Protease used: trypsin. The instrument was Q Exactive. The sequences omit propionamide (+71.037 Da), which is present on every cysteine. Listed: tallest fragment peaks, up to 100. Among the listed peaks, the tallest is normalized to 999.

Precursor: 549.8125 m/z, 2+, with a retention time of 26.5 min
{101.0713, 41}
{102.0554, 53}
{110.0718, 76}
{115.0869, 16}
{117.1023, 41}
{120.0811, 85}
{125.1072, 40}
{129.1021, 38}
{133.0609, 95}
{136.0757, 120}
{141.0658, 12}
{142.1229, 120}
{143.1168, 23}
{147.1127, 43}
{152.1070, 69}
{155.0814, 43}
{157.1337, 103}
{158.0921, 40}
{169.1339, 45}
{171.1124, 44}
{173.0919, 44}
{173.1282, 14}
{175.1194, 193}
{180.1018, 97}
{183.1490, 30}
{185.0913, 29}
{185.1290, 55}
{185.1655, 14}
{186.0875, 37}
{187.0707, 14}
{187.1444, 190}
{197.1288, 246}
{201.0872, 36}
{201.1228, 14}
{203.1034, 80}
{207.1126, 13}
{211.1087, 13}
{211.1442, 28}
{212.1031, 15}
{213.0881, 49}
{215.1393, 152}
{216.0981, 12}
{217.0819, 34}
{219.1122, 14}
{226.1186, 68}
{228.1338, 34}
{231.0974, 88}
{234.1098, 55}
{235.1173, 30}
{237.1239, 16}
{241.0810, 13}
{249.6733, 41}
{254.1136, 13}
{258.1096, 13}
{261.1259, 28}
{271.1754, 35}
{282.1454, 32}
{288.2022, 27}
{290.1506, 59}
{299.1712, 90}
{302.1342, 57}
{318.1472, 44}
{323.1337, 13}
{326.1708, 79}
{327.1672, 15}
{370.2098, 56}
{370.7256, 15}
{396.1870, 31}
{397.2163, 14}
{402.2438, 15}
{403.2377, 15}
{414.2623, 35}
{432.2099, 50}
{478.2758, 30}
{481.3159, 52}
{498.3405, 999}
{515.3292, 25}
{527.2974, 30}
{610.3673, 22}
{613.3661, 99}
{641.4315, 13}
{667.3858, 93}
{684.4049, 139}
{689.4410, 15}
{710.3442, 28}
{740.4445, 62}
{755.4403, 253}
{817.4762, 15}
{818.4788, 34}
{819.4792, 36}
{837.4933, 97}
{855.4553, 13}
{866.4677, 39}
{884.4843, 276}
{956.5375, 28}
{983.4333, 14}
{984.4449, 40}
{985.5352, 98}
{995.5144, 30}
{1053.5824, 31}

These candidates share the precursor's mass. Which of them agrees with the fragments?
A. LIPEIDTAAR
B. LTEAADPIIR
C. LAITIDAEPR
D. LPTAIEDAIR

LTEAADPIIR, listed as B.

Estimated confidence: near certain
Matched peaks:
  102.06 Imm-E
  158.09 y1-NH3
  173.09 internal-EA-CO
  175.12 y1
  183.15 internal-PI-CO
  185.09 internal-DP-CO
  187.07 internal-AD
  187.14 a2
  197.13 b2-H2O
  201.09 internal-EA
  203.10 internal-TE-CO
  211.14 internal-PI
  213.09 internal-DP
  215.14 b2
  231.10 internal-TE
  258.11 internal-AAD
  271.18 y2-NH3
  288.20 y2
  302.13 internal-TEA
  326.17 b3-H2O
  481.32 y4-NH3
  498.34 y4
  613.37 y5
  684.40 y6
  755.44 y7
  866.47 y8-H2O
  884.48 y8
  985.54 y9